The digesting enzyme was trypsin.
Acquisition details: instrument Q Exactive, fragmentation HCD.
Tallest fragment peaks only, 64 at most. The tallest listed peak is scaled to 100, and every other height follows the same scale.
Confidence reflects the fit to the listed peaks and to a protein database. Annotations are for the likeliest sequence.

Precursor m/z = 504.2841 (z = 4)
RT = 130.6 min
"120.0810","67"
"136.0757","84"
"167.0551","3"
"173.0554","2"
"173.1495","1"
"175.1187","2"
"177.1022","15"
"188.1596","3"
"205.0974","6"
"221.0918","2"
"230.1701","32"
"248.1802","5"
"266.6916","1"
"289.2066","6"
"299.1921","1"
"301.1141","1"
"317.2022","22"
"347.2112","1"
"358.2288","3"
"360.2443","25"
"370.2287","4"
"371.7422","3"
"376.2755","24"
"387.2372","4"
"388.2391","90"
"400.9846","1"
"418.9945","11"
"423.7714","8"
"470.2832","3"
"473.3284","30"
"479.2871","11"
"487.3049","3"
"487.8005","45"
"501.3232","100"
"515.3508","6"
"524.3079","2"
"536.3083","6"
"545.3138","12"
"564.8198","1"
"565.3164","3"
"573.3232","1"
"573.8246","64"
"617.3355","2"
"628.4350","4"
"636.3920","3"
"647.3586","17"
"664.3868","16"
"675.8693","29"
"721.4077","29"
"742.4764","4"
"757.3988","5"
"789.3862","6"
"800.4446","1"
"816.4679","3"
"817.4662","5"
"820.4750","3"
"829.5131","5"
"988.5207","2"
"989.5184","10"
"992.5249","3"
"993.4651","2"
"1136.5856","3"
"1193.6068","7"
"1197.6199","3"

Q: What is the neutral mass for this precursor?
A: 2013.107 Da, calculated as (m/z − 1.00728) × 4.

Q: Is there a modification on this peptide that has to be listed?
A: Yes. Modification list: a TMT 6/10/11-plex tag on the N-terminus and a TMT 6/10/11-plex tag on K14.

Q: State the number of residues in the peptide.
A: Length: 14 residues.

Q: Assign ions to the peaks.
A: 120.08: F immonium; 136.08: Y immonium; 173.06: internal GD; 177.10: internal GF-CO; 205.10: internal GF; 221.09: internal YG; 230.17: whole tag; 266.69: y(2)++; 289.21: a(1)+; 301.11: internal GDQ; 317.20: b(1)+; 360.24: a(2)+; 370.23: b(2)-H2O+; 371.74: y(4)-NH3++; 376.28: y(1)+; 388.24: b(2)+; 423.77: y(5)++; 473.33: a(3)+; 479.29: y(6)-NH3++; 487.80: y(6)++; 501.32: b(3)+; 515.35: y(2)-NH3+; 536.31: y(7)-H2O++; 545.31: y(7)++; 564.82: y(8)-H2O++; 565.32: y(8)-NH3++; 573.82: y(8)++; 628.44: y(3)-NH3+; 636.39: a(4)+; 647.36: y(9)++; 664.39: b(4)+; 675.87: y(10)++; 721.41: b(5)+; 742.48: y(4)-NH3+; 757.40: y(11)++; 829.51: y(5)-NH3+

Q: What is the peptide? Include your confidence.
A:
  [+229.1629]-SAIYGFGDQSNLRK[+229.1629] - 99%

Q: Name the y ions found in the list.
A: y1, y2, y5, y6, y7, y8, y9, y10 and y11.

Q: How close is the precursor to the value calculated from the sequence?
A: m/z calculated: 504.2835. Resulting error: +1.2 ppm.